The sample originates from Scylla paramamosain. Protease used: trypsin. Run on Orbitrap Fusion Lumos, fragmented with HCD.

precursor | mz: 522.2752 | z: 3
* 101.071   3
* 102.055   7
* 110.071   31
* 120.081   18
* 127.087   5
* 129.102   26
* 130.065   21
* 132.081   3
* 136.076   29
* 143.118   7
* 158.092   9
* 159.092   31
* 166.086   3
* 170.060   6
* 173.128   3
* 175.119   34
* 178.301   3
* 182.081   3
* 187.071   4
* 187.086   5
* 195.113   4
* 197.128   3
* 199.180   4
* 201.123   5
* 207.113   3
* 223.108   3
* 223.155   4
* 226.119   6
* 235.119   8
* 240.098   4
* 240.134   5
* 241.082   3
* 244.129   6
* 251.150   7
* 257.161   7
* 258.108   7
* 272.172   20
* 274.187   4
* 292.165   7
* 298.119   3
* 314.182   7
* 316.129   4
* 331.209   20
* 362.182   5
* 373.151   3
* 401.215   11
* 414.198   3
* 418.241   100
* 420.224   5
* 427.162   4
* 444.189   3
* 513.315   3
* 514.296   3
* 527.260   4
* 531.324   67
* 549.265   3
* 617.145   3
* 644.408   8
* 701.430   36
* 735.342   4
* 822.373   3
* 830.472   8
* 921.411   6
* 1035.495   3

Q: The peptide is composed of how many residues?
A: 13 residues.

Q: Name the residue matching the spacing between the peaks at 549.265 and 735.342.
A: The gap equals 186.077 and corresponds to tryptophan (W), which has a residue mass of 186.079.

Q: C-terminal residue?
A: That is arginine (R).

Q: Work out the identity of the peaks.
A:
- 175.119: y1
- 274.187: y2
- 331.209: y3
- 418.241: y4
- 531.324: y5
- 644.408: y6
- 701.430: y7
- 830.472: y8
- 292.165: b2
- 420.224: b3
- 549.265: b4
- 735.342: b5
- 921.411: b7
- 158.092: y1-NH3
- 257.161: y2-NH3
- 314.182: y3-NH3
- 401.215: y4-NH3
- 513.315: y5-H2O
- 514.296: y5-NH3
- 173.128: internal-IS-CO
- 187.071: internal-EG
- 201.123: internal-IS
- 226.119: internal-SGV-H2O
- 240.098: internal-QE-H2O
- 244.129: internal-SGV
- 258.108: internal-QE
- 298.119: internal-EW-H2O
- 316.129: internal-EW
- 373.151: internal-WEG
- 444.189: internal-QEW
- 101.071: imm(Q)
- 102.055: imm(E)
- 136.076: imm(Y)
- 159.092: imm(W)

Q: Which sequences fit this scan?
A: YKQEWEGLISGVR
Match probability: 98%
Alternatives: none close

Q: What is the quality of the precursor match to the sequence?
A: We calculate m/z 522.2755, so the error is -0.5 ppm.